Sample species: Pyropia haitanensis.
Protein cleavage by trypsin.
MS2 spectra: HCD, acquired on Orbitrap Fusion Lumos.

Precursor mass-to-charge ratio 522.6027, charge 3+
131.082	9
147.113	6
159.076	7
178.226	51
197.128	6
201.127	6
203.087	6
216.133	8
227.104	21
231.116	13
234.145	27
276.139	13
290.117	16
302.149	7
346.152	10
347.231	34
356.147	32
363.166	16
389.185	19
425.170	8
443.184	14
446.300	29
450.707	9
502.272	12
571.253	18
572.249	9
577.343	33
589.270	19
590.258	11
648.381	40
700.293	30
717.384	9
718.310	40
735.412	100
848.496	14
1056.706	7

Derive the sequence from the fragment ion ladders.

Given a precursor m/z of 522.6027 and a charge of 3+, the neutral mass equals 1564.786 Da.

Series: y; read from: C-terminus; start: water plus a proton (19.018):
y1 147.113: +128.095 = K
y2 234.145: +87.032 = S
y3 347.231: +113.086 = L/I
y4 446.300: +99.069 = V
y5 577.343: +131.043 = M
y6 648.381: +71.038 = A
y7 735.412: +87.031 = S
y8 848.496: +113.084 = L/I
From the last y ion to the whole peptide (MH+): 717.30 = an unassigned stretch

b ions in order from the N-terminus, measured from a proton (1.007):
b2 276.139: +275.132 = a gap that may be F + Q, or K + M(+15.99) (this step gives no order)
b3 363.166: +87.027 = S
b5 589.270: +226.104 = a gap that may be E + P (this step gives no order)
b6 718.310: +129.040 = E

Result: [gap 275.132]S[gap 226.104]ELSAMVLSK, incomplete where a mass is shown. I and L are not distinguished.

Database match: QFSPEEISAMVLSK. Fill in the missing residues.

275.132 = QF (calculated 275.127)
226.104 = PE (calculated 226.095)
The whole peptide comes to 1564.781 Da, against 1564.786 measured.

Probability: 0.99
Fragment ions:
ion	m/z
int(SA-28)	131.082
y1	147.113
int(SA)	159.076
int(AM)	203.087
y2-18	216.133
int(PE)	227.104
int(MV)	231.116
y2	234.145
b2	276.139
int(SAM)	290.117
y3	347.231
int(PEE)	356.147
b3	363.166
int(SAMV)	389.185
y4	446.300
b5-18	571.253
y5	577.343
b5	589.270
y6	648.381
b6-18	700.293
b6	718.310
y7	735.412
y8	848.496